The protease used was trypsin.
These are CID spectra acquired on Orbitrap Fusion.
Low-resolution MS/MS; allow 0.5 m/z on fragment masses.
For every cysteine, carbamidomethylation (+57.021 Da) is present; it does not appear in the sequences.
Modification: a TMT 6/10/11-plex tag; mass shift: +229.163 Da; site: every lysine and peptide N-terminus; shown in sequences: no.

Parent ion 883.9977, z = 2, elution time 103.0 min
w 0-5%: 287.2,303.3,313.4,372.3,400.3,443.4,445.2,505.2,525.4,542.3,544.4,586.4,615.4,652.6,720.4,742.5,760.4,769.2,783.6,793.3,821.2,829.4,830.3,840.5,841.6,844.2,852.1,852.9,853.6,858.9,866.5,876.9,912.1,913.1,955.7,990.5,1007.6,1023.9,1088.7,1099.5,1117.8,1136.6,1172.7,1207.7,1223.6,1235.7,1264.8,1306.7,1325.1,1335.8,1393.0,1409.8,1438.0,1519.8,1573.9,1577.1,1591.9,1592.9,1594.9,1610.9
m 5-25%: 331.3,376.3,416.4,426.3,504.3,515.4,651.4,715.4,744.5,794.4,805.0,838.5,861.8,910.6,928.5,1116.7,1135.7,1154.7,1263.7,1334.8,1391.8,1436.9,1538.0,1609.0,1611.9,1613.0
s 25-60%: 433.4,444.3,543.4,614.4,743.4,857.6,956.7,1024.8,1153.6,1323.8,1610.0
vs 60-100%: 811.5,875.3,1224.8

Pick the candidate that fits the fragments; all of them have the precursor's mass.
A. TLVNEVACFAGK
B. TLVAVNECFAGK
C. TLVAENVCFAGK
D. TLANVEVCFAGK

Final answer: C, TLVAENVCFAGK.

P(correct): 99%
Peaks accounted for:
  303.3 a1
  331.3 b1
  376.3 y1
  416.4 a2 or y2-NH3
  426.3 b2-H2O
  433.4 y2
  444.3 b2
  445.2 b2 13C
  504.3 y3
  505.2 y3 13C
  515.4 a3
  543.4 b3
  544.4 b3 13C
  586.4 a4
  614.4 b4
  615.4 b4 13C
  651.4 y4
  715.4 a5
  743.4 b5
  744.5 b5 13C
  794.4 y5-NH3
  811.5 y5
  857.6 b6
  875.3 p-H2O 2+
  910.6 y6
  956.7 b7
  1007.6 y7-NH3
  1024.8 y7
  1088.7 a8
  1116.7 b8
  1117.8 b8 13C
  1135.7 y8-H2O
  1153.6 y8
  1154.7 y8 13C
  1207.7 y9-NH3
  1224.8 y9
  1235.7 a9
  1263.7 b9
  1264.8 b9 13C
  1323.8 y10
  1334.8 b10
  1335.8 b10 13C
  1391.8 b11
  1393.0 b11 13C
  1436.9 y11
  1438.0 y11 13C